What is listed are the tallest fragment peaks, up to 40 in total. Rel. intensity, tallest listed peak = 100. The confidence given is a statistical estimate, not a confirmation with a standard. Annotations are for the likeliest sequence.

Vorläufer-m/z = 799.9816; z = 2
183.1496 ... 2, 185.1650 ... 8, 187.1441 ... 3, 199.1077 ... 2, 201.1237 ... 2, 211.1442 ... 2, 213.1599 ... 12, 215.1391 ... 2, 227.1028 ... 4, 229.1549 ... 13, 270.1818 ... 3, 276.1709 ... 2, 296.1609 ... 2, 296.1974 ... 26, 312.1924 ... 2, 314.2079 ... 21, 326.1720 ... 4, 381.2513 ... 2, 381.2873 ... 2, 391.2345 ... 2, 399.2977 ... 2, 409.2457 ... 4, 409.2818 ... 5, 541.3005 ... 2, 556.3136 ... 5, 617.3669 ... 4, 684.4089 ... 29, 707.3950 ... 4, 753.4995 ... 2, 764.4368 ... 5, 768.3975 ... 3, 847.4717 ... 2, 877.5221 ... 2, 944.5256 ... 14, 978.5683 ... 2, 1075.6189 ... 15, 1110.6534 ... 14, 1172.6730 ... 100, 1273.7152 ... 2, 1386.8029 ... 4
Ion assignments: y10 1172.6730 | int PPTIFK 684.4089 | b3-18 296.1974 | b3 314.2079 | y9 1075.6189 | y2 229.1549 | b2 213.1599 | a2 185.1650 | b4-18 409.2818 | int PPTIF 556.3136 | y6 764.4368 | int TLPP 409.2457 | y12 1386.8029 | y5 617.3669 | int TL-28 187.1441 | y8 978.5683 | int VT 201.1237 | int TL 215.1391 | int PPT 296.1609 | y2-18 211.1442 | y7 877.5221 | int TLP 312.1924 | int FK 276.1709 | int PT 199.1077
Top candidate: IVTLPPTIFKPYPL, probability 0.99
Modifications: none
Elemental formula: C81H127N15O18
Monoisotopic mass: 1597.9484 Da
Error: +0.2 ppm
Intensity explained: 81%
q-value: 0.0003
Taxon: Saccharomyces cerevisiae
Precursor neutral mass: 1597.949 Da

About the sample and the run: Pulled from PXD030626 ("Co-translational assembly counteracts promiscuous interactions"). The sample analysed here came from Saccharomyces cerevisiae. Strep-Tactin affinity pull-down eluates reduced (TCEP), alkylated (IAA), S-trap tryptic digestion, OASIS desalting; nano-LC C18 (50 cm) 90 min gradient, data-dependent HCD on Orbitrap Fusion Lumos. Conditions of this sample: material: affinity pull-down eluate. Digestion was done with trypsin. Spectra from Orbitrap Fusion Lumos. The software merged each recognised isotope cluster into one peak at charge 1.